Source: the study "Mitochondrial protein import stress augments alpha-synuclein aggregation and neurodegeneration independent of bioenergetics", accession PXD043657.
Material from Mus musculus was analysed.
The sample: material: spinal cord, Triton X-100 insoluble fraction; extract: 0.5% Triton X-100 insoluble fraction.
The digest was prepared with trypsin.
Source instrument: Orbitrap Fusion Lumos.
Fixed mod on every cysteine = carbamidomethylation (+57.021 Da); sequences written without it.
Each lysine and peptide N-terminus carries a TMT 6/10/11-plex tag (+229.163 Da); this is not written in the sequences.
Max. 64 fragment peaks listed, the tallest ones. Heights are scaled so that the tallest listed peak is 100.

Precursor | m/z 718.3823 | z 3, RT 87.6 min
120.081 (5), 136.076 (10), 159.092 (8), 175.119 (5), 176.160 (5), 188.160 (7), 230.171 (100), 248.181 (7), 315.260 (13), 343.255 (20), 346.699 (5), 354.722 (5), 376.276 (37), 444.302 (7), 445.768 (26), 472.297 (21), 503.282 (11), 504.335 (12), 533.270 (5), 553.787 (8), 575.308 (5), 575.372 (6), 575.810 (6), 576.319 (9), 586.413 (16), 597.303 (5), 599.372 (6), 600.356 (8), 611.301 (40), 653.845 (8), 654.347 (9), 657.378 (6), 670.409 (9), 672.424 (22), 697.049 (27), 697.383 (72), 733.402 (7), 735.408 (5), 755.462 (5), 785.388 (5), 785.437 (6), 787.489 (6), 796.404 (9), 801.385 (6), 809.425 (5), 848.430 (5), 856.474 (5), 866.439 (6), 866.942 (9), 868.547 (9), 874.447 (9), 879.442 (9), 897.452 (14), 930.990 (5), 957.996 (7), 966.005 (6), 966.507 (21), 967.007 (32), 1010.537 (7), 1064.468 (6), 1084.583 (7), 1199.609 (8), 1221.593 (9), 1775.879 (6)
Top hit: LEQGQAIDDLM[Oxidation]PAQK with a sodium ion in place of a proton (+21.982 Da); the site is not settled, probability 90%
Organism: Mus musculus
Ions assigned: 376.276 -> y1; 504.335 -> y2; 575.372 -> y3; 672.424 -> y4; 343.255 -> b1; 472.297 -> b2; 600.356 -> b3; 657.378 -> b4; 785.437 -> b5; 856.474 -> b6; 1221.593 -> b9; 755.462 -> y5-CH4SO; 868.547 -> y6-CH4SO; 315.260 -> a1; 444.302 -> a2; 697.049 -> precursor-CH4SO 3+; 230.171 -> whole tag